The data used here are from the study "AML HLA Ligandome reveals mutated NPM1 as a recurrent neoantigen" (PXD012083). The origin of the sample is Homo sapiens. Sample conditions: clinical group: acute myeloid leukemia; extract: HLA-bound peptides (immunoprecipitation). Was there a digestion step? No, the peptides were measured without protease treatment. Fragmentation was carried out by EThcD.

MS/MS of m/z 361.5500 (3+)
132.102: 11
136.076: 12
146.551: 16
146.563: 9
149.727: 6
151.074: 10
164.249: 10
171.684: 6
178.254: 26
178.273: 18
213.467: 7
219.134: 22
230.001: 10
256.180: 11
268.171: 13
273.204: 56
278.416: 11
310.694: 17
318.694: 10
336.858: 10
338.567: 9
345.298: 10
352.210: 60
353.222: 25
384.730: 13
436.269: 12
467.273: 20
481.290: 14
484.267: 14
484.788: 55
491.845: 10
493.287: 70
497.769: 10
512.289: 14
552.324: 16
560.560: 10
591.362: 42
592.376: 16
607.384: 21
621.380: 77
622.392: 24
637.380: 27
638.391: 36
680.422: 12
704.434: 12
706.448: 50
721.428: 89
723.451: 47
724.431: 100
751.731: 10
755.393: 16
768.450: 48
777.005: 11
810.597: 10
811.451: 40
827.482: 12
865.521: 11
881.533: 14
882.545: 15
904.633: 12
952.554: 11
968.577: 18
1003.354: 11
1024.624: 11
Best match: VRYGKFLSL 0.99
Mods: none; Chemical formula: C52H83N13O12; Calculated mass: 1081.6284 Da; Share of listed intensity explained: 38%; Cleavages seen: 7 of 8; Taxon: Homo sapiens; Neutral mass: 1081.628 Da
Assignments: 132.102 y1, 136.076 imm(Y), 219.134 y2, 256.180 b2, 273.204 c2, 384.730 c6 2+, 436.269 c3, 467.273 b8-H2O 2+, 484.788 c8 2+, 493.287 c4, 591.362 z5, 607.384 y5, 621.380 c5, 768.450 c6, 811.451 z7, 827.482 y7, 881.533 c7, 968.577 c8